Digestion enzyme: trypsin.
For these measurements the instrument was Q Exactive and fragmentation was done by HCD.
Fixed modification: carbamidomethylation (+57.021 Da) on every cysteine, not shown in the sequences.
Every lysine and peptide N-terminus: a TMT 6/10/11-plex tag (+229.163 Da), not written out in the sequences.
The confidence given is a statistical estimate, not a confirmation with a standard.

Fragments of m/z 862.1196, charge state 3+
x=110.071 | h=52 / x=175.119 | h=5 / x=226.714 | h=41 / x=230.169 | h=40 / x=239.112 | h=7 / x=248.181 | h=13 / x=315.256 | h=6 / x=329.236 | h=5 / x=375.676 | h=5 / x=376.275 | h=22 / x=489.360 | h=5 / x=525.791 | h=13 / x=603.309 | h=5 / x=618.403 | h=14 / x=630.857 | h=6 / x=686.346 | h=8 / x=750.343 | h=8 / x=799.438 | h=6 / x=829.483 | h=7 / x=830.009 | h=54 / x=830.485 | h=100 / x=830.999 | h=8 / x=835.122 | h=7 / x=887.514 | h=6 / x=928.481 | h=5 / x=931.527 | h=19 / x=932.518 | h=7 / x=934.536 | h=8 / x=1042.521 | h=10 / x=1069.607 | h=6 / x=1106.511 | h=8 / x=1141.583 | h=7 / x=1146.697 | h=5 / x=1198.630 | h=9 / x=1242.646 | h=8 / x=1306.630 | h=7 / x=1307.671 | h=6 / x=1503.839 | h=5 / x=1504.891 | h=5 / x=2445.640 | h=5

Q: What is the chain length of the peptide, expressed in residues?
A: It contains 19 residues.

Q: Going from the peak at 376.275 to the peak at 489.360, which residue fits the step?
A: The two peaks differ by 113.085; this matches leucine or isoleucine (L/I), residue mass 113.084.

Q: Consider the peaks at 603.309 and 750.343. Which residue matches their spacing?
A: Taking the difference yields 147.034, in agreement with methionine (M) with oxidation, residue mass 147.035.

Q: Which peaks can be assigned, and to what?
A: {"y1": 376.28, "y2": 489.36, "y3": 618.40, "y5": 830.49, "y6": 931.53, "b1": 329.24, "b3": 603.31, "b4": 750.34, "b8": 1106.51, "b10": 1306.63, "y7-H2O^2": 525.79, "y9-H2O^2": 630.86, "b4-CH4SO": 686.35, "b5-CH4SO": 799.44, "b6-CH4SO": 928.48, "b8-CH4SO": 1042.52, "b9-CH4SO": 1141.58, "b10-CH4SO": 1242.65, "int(HT)": 239.11, "immonium H": 110.07, "tag ion": 230.17, "y6 M+1": 932.52}

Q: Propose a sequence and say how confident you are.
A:
  VCNM(+15.99)IEGGVTPLHTPDELK (confidence 99%)

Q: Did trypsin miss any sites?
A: Zero missed sites.